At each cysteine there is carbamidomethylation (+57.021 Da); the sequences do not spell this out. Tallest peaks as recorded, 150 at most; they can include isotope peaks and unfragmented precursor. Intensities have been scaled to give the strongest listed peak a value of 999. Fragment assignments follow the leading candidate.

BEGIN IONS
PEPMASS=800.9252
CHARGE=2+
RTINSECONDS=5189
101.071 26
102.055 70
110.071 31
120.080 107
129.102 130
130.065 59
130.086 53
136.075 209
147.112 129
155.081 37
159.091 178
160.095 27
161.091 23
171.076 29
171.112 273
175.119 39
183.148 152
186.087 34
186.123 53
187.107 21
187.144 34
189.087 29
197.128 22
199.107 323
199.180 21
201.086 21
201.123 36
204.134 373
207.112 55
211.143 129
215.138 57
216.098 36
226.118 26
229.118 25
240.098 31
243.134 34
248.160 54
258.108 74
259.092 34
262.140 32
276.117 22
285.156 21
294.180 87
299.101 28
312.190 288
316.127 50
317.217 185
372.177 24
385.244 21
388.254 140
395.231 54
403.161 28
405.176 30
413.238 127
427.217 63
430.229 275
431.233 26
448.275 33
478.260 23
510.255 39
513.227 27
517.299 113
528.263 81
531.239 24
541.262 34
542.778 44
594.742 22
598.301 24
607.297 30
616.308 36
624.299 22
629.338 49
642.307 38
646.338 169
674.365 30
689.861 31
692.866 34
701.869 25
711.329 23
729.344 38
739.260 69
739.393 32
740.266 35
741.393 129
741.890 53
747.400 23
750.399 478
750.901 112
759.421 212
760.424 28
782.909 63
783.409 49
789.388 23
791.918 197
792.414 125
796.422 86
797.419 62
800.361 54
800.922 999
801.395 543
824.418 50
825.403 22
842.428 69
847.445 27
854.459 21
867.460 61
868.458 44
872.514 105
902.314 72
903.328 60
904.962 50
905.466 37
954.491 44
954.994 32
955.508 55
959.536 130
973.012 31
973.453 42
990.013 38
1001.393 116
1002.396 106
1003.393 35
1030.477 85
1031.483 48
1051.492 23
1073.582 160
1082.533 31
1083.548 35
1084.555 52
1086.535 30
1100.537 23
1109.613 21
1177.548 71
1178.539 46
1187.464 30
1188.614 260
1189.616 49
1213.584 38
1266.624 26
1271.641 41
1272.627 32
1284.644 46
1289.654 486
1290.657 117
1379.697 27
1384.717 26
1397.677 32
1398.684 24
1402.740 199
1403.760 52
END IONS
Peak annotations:
147.11 y1
204.13 y2
317.22 y3
388.25 y4
517.30 y5
646.34 y6
759.42 y7
872.51 y8
959.54 y9
1073.58 y10
1188.61 y11
1289.65 y12
1402.74 y13
701.87 y13^2
750.40 y14^2
199.11 b2
312.19 b3
413.24 b4
528.26 b5
642.31 b6
729.34 b7
842.43 b8
955.51 b9
1084.56 b10
1213.58 b11
129.10 y1-H2O
130.09 y1-NH3
186.12 y2-H2O
187.11 y2-NH3
1271.64 y12-H2O
1272.63 y12-NH3
1384.72 y13-H2O
692.87 y13-H2O^2
741.39 y14-H2O^2
294.18 b3-H2O
395.23 b4-H2O
510.26 b5-H2O
624.30 b6-H2O
711.33 b7-H2O
824.42 b8-H2O
825.40 b8-NH3
1266.62 b12-H2O
1379.70 b13-H2O
171.11 a2
385.24 a4
791.92 precursor-H2O^2
800.92 precursor^2
183.15 int. PL-CO
187.14 int. LT-CO
197.13 int. LT-H2O
201.09 int. EA
201.12 int. SI
211.14 int. PL
215.14 int. LT
243.13 int. IE
259.09 int. EE
372.18 int. IEE
427.22 int. PLTD
541.26 int. PLTDN
102.06 immonium E
741.89 y14-H2O^2 13C
750.90 y14^2 13C
760.42 y7 13C
792.41 precursor-H2O^2 13C
1189.62 y11 13C
1290.66 y12 13C
What it could be:
* TPLTDNSIIEEALGK (prob. 99%)
Theoretical neutral mass: 1599.8356 Da | Cleavages seen: 14 of 14 | From protein: Ribosomal protein L30 ferredoxin-like fold domain-containing protein (AXG93_4492s1460, A0A176W789) | Measured neutral mass: 1599.836 Da | Order not shown by the fragments: none

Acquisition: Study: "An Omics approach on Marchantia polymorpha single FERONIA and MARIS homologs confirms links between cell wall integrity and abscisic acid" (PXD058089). The sample derives from Marchantia polymorpha. Recorded for this sample: run type: fraction series; material: thallus with rhizoids; pooled conditions: Tak-1, Tak-2, Mpfer-1, Mpmri-1; extract: strong cation exchange fractionation; fraction: SCX fraction 7. The digest was prepared with trypsin. These are HCD spectra acquired on Q Exactive Plus.